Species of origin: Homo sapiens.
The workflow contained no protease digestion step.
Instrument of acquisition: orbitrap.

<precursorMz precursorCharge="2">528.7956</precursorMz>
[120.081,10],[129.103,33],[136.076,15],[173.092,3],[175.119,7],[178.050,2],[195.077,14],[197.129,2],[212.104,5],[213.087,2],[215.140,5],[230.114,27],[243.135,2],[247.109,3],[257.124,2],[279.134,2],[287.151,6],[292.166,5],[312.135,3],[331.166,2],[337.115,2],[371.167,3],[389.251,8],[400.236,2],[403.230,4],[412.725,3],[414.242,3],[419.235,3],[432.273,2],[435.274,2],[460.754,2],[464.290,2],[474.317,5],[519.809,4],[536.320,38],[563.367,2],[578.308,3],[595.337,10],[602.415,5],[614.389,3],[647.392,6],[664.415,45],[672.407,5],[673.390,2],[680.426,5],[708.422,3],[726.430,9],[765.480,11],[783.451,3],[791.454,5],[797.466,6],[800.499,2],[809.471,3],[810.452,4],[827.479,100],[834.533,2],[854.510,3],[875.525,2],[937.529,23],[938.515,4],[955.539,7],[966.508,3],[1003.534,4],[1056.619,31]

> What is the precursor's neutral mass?
1055.577 Da [(m/z − 1.00728) × 2].

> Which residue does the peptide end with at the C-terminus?
T (threonine).

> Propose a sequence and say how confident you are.
TQYKFRLT (99%)

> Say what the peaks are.
y3 389.251
y4 536.320
y5 664.415
y6 827.479
y6++ 414.242
y7 955.539
b2 230.114
b6++ 412.725
b7 937.529
y2-H2O 215.140
y5-NH3 647.392
y6-H2O 809.471
y6-NH3 810.452
y7-NH3 938.515
b2-H2O 212.104
b2-NH3 213.087
b7-NH3++ 460.754
internal YK 292.166
internal KFR 432.273
internal YKFR 595.337
immonium F 120.081
immonium Y 136.076

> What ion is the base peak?
At m/z 827.479 the ion is y6, which denotes the last 6 residues (YKFRLT), charge 1+.

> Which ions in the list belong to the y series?
y3, y4, y5, y6 and y7.

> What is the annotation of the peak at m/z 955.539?
m/z 955.539 is assigned as y7, that is, the last 7 residues (QYKFRLT), charge 1+.